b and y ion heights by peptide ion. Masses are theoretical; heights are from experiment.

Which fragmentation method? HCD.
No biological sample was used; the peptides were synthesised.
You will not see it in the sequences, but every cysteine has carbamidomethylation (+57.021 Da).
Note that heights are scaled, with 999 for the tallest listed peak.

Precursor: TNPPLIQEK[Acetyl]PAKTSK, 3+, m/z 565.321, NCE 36
- x=147.113 y=90 y1
- x=216.098 y=509 b2
- x=234.145 y=140 y2
- x=316.192 y=120 y6^2
- x=335.193 y=280 y3
- x=401.245 y=70 y7^2
- x=410.203 y=10 b4
- x=463.287 y=120 y4
- x=529.796 y=40 y9^2
- x=534.325 y=80 y5
- x=586.338 y=130 y10^2
- x=631.377 y=919 y6
- x=642.880 y=60 y11^2
- x=691.406 y=410 y12^2
- x=739.932 y=999 y13^2
- x=801.483 y=150 y7
- x=930.525 y=140 y8
- x=1058.584 y=140 y9
- x=1171.668 y=130 y10
- x=1284.752 y=50 y11
- x=1381.805 y=40 y12

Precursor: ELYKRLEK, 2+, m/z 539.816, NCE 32
- x=147.113 y=207 y1
- x=243.134 y=207 b2
- x=276.155 y=57 y2
- x=337.221 y=23 y5^2
- x=389.239 y=57 y3
- x=402.242 y=34 b6^2
- x=418.753 y=448 y6^2
- x=466.764 y=436 b7^2
- x=475.295 y=333 y7^2
- x=545.341 y=299 y4
- x=673.436 y=413 y5
- x=690.393 y=184 b5
- x=803.477 y=57 b6
- x=836.499 y=999 y6
- x=932.520 y=321 b7
- x=949.583 y=57 y7

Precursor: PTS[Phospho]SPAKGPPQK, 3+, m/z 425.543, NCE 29
- x=147.113 y=460 y1
- x=199.108 y=170 b2
- x=235.142 y=80 y4^2
- x=275.171 y=50 y2
- x=327.700 y=110 y6^2
- x=366.106 y=90 b3
- x=372.224 y=350 y3
- x=375.165 y=70 b7^2
- x=403.676 y=310 b8^2
- x=411.745 y=280 y8^2
- x=452.202 y=350 b9^2
- x=453.138 y=120 b4
- x=455.261 y=110 y9^2
- x=469.277 y=460 y4
- x=526.298 y=999 y5
- x=621.228 y=100 b6
- x=654.393 y=210 y6
- x=725.430 y=130 y7
- x=822.483 y=250 y8

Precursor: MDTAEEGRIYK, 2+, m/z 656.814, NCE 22
- x=147.113 y=180 y1
- x=247.075 y=150 b2
- x=310.176 y=150 y2
- x=348.122 y=110 b3
- x=419.159 y=50 b4
- x=423.260 y=30 y3
- x=445.687 y=30 b8^2
- x=447.738 y=10 y7^2
- x=483.256 y=40 y8^2
- x=502.229 y=50 b9^2
- x=533.780 y=999 y9^2
- x=548.202 y=50 b5
- x=579.361 y=10 y4
- x=583.761 y=30 b10^2
- x=591.293 y=180 y10^2
- x=636.383 y=140 y5
- x=677.245 y=40 b6
- x=765.425 y=140 y6
- x=894.468 y=130 y7
- x=965.505 y=80 y8
- x=1003.451 y=110 b9
- x=1066.553 y=60 y9
- x=1166.515 y=130 b10
- x=1181.580 y=30 y10

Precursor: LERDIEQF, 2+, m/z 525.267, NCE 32
- x=166.086 y=450 y1
- x=243.134 y=50 b2
- x=257.635 y=60 b4^2
- x=294.145 y=50 y2
- x=314.177 y=20 b5^2
- x=378.698 y=90 b6^2
- x=399.235 y=40 b3
- x=442.727 y=20 b7^2
- x=514.262 y=460 b4
- x=627.346 y=400 b5
- x=756.389 y=999 b6
- x=807.400 y=50 y6
- x=884.447 y=400 b7
- x=936.442 y=40 y7

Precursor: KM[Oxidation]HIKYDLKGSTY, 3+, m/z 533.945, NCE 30
- x=182.081 y=999 y1
- x=276.138 y=143 b2
- x=283.129 y=285 y2
- x=327.691 y=642 b5^2
- x=409.223 y=357 b6^2
- x=413.197 y=143 b3
- x=466.737 y=214 b7^2
- x=473.729 y=71 y8^2
- x=523.279 y=143 b8^2
- x=526.281 y=428 b4
- x=537.777 y=285 y9^2
- x=555.277 y=143 y5
- x=587.326 y=143 b9^2
- x=594.319 y=143 y10^2
- x=615.837 y=143 b10^2
- x=654.376 y=143 b5
- x=659.353 y=214 b11^2
- x=662.848 y=357 y11^2
- x=668.361 y=357 y6
- x=709.877 y=500 b12^2
- x=736.366 y=571 y12^2
- x=783.388 y=357 y7
- x=946.452 y=642 y8

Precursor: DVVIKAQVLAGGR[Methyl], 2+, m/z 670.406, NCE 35
- x=189.135 y=70 y1
- x=215.103 y=779 b2
- x=303.178 y=60 y3
- x=314.171 y=659 b3
- x=374.215 y=100 y4
- x=427.255 y=70 b4
- x=457.283 y=260 y9^2
- x=487.299 y=210 y5
- x=513.825 y=90 y10^2
- x=563.359 y=40 y11^2
- x=586.367 y=210 y6
- x=612.893 y=10 y12^2
- x=626.387 y=60 b6
- x=714.426 y=350 y7
- x=754.446 y=10 b7
- x=785.463 y=999 y8
- x=913.558 y=649 y9
- x=1026.642 y=290 y10
- x=1125.710 y=60 y11

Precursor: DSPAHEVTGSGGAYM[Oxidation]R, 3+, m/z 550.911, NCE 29
- x=175.119 y=100 y1
- x=203.066 y=440 b2
- x=243.112 y=150 y3^2
- x=278.631 y=200 y4^2
- x=307.142 y=190 y5^2
- x=322.154 y=220 y2
- x=335.652 y=300 y6^2
- x=368.667 y=60 b7^2
- x=371.156 y=10 b4
- x=379.169 y=200 y7^2
- x=407.679 y=60 y8^2
- x=419.190 y=120 b8^2
- x=447.701 y=110 b9^2
- x=458.203 y=80 y9^2
- x=485.218 y=929 y3
- x=491.217 y=90 b10^2
- x=508.215 y=80 b5
- x=519.728 y=50 b11^2
- x=548.239 y=80 b12^2
- x=556.255 y=390 y4
- x=583.757 y=20 b13^2
- x=613.276 y=789 y5
- x=637.258 y=290 b6
- x=640.788 y=140 y12^2
- x=670.298 y=999 y6
- x=676.307 y=60 y13^2
- x=724.833 y=609 y14^2
- x=736.326 y=490 b7
- x=757.330 y=260 y7
- x=814.351 y=440 y8
- x=837.374 y=240 b8
- x=894.395 y=250 b9
- x=915.399 y=160 y9
- x=981.427 y=90 b10
- x=1014.467 y=40 y10
- x=1038.449 y=30 b11
- x=1095.470 y=60 b12
- x=1143.510 y=30 y11
- x=1166.507 y=20 b13

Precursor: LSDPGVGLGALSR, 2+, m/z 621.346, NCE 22
- x=175.119 y=10 y1
- x=201.123 y=50 b2
- x=262.151 y=30 y2
- x=316.150 y=140 b3
- x=375.235 y=20 y3
- x=413.203 y=10 b4
- x=446.272 y=20 y4
- x=463.775 y=999 y10^2
- x=470.225 y=20 b5
- x=503.294 y=100 y5
- x=521.288 y=350 y11^2
- x=564.804 y=30 y12^2
- x=569.293 y=160 b6
- x=616.378 y=30 y6
- x=626.314 y=20 b7
- x=673.399 y=220 y7
- x=739.398 y=30 b8
- x=772.468 y=20 y8
- x=829.489 y=20 y9
- x=926.542 y=120 y10
- x=1041.569 y=30 y11
- x=1128.601 y=10 y12

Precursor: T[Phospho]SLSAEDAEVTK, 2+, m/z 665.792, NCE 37
- x=147.113 y=220 y1
- x=248.160 y=410 y2
- x=269.053 y=40 b2
- x=347.229 y=260 y3
- x=382.137 y=40 b3
- x=476.271 y=110 y4
- x=547.309 y=270 y5
- x=662.336 y=220 y6
- x=791.378 y=180 y7
- x=862.415 y=330 y8
- x=949.447 y=999 y9
- x=1062.531 y=70 y10
- x=1149.563 y=100 y11

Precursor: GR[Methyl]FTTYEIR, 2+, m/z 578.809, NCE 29
- x=175.119 y=270 y1
- x=228.146 y=30 b2
- x=288.203 y=999 y2
- x=435.211 y=30 b7^2
- x=550.298 y=10 y8^2
- x=577.309 y=40 b5
- x=580.309 y=40 y4
- x=681.357 y=70 y5
- x=740.373 y=80 b6
- x=782.404 y=100 y6
- x=869.415 y=999 b7
- x=929.473 y=260 y7
- x=982.499 y=130 b8